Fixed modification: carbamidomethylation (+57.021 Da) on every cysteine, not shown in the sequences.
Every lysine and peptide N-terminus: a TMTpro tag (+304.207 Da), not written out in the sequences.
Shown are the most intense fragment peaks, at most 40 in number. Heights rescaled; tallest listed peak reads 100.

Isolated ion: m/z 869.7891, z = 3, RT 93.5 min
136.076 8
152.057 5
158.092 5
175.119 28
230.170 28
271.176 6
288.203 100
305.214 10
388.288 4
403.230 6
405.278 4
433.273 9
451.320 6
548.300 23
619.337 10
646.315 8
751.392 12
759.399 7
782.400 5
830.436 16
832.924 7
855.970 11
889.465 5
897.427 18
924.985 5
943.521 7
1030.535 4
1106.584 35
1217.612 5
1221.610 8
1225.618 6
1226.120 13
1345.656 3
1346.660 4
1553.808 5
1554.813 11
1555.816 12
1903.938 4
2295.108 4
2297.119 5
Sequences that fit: {"QDAYDGKDYIALNEDLR": "confident, 99%"}
Modifications: only the fixed ones
Error: -0.7 ppm
Organism: Homo sapiens
Neutral mass: 2606.345 Da
What each peak is: 136.076 is immonium Y | 158.092 is y1-NH3 | 175.119 is y1 | 271.176 is y2-NH3 | 288.203 is y2 | 305.214 is intact tag | 403.230 is y3 | 405.278 is a1 | 433.273 is b1 | 548.300 is b2 | 619.337 is b3 | 646.315 is y5 | 751.392 is b8++ | 759.399 is y6 | 782.400 is b4 | 830.436 is y7 | 832.924 is b9++ | 855.970 is y12++ | 889.465 is b10++ | 897.427 is b5 | 924.985 is b11++ | 943.521 is y8 | 1030.535 is y15++ | 1106.584 is y9 | 1221.610 is y10

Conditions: Sample organism: Homo sapiens. Digestion enzyme: trypsin. Fragment spectra were generated by HCD and measured on Orbitrap Exploris 480.